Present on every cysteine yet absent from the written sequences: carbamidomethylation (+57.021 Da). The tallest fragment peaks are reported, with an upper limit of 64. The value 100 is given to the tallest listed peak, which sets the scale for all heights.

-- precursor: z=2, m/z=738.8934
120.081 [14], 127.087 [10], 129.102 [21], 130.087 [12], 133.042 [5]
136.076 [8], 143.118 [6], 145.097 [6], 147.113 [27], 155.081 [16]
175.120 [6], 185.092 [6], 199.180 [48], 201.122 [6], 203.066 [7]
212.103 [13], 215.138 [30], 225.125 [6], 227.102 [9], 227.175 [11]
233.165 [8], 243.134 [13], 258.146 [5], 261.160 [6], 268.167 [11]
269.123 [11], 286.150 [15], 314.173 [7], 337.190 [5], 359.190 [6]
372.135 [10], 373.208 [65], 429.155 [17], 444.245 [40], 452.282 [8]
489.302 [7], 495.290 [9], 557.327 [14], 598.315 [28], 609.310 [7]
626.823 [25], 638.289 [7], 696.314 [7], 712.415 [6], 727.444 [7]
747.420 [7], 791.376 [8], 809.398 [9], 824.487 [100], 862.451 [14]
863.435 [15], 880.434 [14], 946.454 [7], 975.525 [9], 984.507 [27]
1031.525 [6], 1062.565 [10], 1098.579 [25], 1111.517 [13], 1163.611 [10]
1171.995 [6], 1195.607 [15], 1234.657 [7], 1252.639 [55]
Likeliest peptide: EIATSLDSTDVVVK, probability 99%
PTMs: none; Monoisotopic mass: 1475.7719 Da; Bonds covered: 7 of 13; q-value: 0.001; Residues whose order the peaks leave open: E1-I2, S8-V13
Peak labels: 147.113 is y1 +K, 747.420 is y7, 862.451 is y8 +D, 975.525 is y9 +L, 1062.565 is y10 +S, 1163.611 is y11 +T, 1234.657 is y12 +A, 243.134 is b2 +EI, 314.173 is b3 +A, 129.102 is y1-H2O, 130.087 is y1-NH3, 609.310 is y12-NH3++, 225.125 is b2-H2O, 215.138 is a2

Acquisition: The proteins had been digested by trypsin. The mass spectrometer used for acquisition was Q Exactive HF.